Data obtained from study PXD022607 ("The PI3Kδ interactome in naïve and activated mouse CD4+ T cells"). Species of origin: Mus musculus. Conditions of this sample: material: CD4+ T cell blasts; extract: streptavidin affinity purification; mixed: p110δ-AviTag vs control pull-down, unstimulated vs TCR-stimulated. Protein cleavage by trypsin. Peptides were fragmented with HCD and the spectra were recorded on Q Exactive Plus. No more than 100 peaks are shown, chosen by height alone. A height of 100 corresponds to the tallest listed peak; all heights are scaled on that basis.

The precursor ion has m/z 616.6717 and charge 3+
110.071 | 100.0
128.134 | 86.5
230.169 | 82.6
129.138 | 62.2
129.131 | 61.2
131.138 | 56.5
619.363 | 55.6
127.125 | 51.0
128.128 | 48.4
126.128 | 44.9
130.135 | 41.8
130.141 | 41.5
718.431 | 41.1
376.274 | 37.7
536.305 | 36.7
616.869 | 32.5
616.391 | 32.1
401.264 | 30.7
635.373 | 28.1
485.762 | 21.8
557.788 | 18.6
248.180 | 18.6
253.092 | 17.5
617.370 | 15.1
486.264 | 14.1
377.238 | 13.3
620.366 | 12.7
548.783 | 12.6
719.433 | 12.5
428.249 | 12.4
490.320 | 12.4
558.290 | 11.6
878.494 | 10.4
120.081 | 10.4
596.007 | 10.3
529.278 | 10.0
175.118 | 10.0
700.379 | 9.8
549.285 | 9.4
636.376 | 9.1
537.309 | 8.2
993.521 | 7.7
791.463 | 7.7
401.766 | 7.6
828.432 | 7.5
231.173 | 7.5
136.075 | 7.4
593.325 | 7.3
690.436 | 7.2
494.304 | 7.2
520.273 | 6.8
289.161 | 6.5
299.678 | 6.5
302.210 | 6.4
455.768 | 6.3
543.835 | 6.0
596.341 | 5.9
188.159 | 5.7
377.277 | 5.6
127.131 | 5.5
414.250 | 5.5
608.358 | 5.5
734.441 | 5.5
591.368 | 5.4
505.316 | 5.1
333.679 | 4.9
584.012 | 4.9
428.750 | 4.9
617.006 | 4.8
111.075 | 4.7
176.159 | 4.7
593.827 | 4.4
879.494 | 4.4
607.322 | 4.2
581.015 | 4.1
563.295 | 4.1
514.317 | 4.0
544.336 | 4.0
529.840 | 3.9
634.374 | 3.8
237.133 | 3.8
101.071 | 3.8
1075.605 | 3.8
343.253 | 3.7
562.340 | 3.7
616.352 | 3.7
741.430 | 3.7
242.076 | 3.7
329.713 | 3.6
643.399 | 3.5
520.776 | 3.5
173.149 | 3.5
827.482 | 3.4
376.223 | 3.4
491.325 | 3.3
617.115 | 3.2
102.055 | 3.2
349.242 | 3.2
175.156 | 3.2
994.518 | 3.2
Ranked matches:
  [TMT6plex]-FIEVHDSGVVC[Carbamidomethyl]K[TMT6plex] 99%
Theoretical neutral mass: 1847.0017 Da
Precursor error: -4.6 ppm
Backbone bonds with an ion: 11 of 11
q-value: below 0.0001
Residues whose order the peaks leave open: none
Peak annotations: {"102.055": "E immonium", "110.071": "H immonium", "111.075": "H immonium isotope", "120.081": "F immonium", "126.128": "reporter ion", "127.125": "reporter ion", "127.131": "reporter ion", "128.128": "reporter ion", "128.134": "reporter ion", "129.131": "reporter ion", "129.138": "reporter ion", "130.135": "reporter ion", "130.141": "reporter ion", "131.138": "reporter ion", "230.169": "whole tag", "231.173": "whole tag isotope", "237.133": "int VH", "253.092": "int HD", "349.242": "a1", "376.274": "y1", "377.238": "b1", "377.277": "y1 isotope", "428.249": "b5++", "428.750": "b5++ isotope", "485.762": "b6++", "486.264": "b6++ isotope", "490.320": "b2", "491.325": "b2 isotope", "520.273": "b7-H2O++", "520.776": "b7-H2O++ isotope", "529.278": "b7++", "536.305": "y2", "537.309": "y2 isotope", "548.783": "b8-H2O++", "549.285": "b8-H2O++ isotope", "557.788": "b8++", "558.290": "b8++ isotope", "591.368": "a3", "607.322": "b9++", "619.363": "b3", "620.366": "b3 isotope", "635.373": "y3", "636.376": "y3 isotope", "690.436": "a4", "718.431": "b4", "719.433": "b4 isotope", "734.441": "y4", "791.463": "y5", "878.494": "y6", "879.494": "y6 isotope", "993.521": "y7", "994.518": "y7 isotope"}